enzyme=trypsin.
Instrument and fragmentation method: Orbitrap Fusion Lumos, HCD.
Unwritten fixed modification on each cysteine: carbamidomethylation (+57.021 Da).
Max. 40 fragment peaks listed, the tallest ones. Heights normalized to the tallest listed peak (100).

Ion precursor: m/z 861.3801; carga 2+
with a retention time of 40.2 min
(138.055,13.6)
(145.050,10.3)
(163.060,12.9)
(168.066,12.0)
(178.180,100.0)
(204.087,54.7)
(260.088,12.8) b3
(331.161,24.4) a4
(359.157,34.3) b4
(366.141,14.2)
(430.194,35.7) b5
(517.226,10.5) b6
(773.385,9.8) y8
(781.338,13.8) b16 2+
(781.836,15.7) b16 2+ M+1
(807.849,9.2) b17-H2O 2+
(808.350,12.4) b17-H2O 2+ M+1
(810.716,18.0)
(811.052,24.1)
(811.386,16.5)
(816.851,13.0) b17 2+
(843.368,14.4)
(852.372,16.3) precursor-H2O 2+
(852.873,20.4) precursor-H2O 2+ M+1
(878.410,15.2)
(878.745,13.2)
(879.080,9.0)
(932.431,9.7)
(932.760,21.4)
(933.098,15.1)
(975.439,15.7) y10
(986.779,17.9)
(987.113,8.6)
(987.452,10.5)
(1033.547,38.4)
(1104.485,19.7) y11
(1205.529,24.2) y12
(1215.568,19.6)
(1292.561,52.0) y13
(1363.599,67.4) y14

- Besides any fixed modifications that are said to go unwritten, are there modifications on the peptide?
  No, none to report.

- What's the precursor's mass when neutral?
  Neutral mass: 1720.746 Da; formula: (m/z − 1.00728) × 2.

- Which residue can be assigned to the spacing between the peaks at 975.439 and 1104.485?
  The distance between the peaks is 129.046, which fits the residue mass of glutamate (E), 129.043.

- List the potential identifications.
  DSGVASTEDSSSSHITAA (0.99)

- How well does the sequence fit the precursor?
  Referenced to the computed m/z of 861.3767, the error is +4.0 ppm.

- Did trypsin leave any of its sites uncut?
  No missed cleavages.

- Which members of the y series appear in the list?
  y8, y10, y11, y12, y13 and y14.